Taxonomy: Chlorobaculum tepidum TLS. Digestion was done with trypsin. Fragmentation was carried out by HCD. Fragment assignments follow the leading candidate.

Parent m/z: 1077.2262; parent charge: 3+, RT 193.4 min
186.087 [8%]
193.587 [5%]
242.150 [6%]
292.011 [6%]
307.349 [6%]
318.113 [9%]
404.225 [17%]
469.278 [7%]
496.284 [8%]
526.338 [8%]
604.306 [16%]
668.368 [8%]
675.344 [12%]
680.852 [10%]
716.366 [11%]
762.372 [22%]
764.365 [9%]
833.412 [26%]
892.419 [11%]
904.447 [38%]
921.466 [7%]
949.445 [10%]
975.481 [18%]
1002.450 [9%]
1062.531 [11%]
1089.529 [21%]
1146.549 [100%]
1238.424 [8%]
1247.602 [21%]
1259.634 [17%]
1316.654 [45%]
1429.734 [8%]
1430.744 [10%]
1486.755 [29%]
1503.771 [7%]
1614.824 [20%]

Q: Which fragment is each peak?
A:
404.225: y4
604.306: y6 +AE
675.344: y7 +A
762.372: y8 +S
833.412: y9 +A
904.447: y10 +A
975.481: y11 +A
1089.529: y12 +N
1146.549: y13 +G
1259.634: y14 +I
1316.654: y15 +G
1429.734: y16 +L
1486.755: y17 +G
1614.824: y19 +GA
318.113: b3 +MEG
764.365: b7
892.419: b9 +GA
949.445: b10 +G
1062.531: b11 +I
1247.602: b14 +GAG
186.087: int. NA
242.150: int. LGA
1430.744: y16 M+1

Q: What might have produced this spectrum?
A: MEGLGYLGAGIGAGLAAIGAGLGIGNAAASAAEGTAR [confident, 99%]

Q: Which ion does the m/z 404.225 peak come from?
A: m/z 404.225 represents y4, namely the last 4 residues (GTAR), charge 1+.

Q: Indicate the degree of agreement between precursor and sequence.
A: Expected m/z 1077.2260; deviation +0.2 ppm.

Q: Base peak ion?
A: m/z 1146.549 represents y13, namely the last 13 residues (GNAAASAAEGTAR), charge 1+.

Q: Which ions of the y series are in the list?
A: y4, y6, y7, y8, y9, y10, y11, y12, y13, y14, y15, y16, y17 and y19.